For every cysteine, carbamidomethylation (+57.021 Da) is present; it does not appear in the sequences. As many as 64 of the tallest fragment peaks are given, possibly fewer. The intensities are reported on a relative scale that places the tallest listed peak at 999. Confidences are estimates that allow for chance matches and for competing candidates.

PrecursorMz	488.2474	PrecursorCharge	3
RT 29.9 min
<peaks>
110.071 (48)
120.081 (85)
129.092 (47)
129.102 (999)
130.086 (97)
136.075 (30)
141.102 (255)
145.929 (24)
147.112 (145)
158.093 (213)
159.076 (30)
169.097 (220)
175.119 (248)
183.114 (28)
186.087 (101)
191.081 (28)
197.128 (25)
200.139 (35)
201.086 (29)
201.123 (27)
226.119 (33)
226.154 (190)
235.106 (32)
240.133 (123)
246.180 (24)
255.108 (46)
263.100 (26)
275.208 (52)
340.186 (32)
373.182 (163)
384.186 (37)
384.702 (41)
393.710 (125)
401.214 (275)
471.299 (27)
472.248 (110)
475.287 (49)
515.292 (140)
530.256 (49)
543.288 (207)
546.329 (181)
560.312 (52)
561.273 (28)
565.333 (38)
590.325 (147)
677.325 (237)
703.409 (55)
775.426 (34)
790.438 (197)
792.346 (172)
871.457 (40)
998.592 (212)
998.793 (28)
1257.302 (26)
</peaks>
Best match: RSEVAKDFEPER 99%
Elemental formula: C62H99N19O22; Calculated monoisotopic mass: 1461.7212 Da; Mass error: -0.6 ppm; Explained intensity: 35%; Bond coverage: 8 of 11; Protein: Mitochondrial proton/calcium exchanger protein (LETM1, O95202); Location: 488-499; Order taken from the database: R1-E3, P10-E11
Peak annotations:
| m/z | ion |
|---|---|
| 120.081 | imm. F |
| 158.093 | y_1-NH3 |
| 175.119 | y_1 |
| 373.182 | b_3 |
| 384.186 | y_3-NH3 |
| 384.702 | b_7-H2O^2 |
| 393.710 | b_7^2 |
| 401.214 | y_3 |
| 472.248 | b_4 |
| 515.292 | a_5 |
| 530.256 | y_4 |
| 543.288 | b_5 |
| 677.325 | y_5 |
| 792.346 | y_6 |

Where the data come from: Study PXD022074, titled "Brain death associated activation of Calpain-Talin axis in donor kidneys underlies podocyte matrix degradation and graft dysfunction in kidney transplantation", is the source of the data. Biological source: Homo sapiens. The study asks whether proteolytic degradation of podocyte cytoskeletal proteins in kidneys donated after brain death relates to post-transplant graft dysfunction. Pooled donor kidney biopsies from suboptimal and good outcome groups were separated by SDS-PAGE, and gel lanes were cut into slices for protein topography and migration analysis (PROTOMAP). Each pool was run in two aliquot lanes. enzyme=trypsin. These spectra were measured on Q Exactive HF.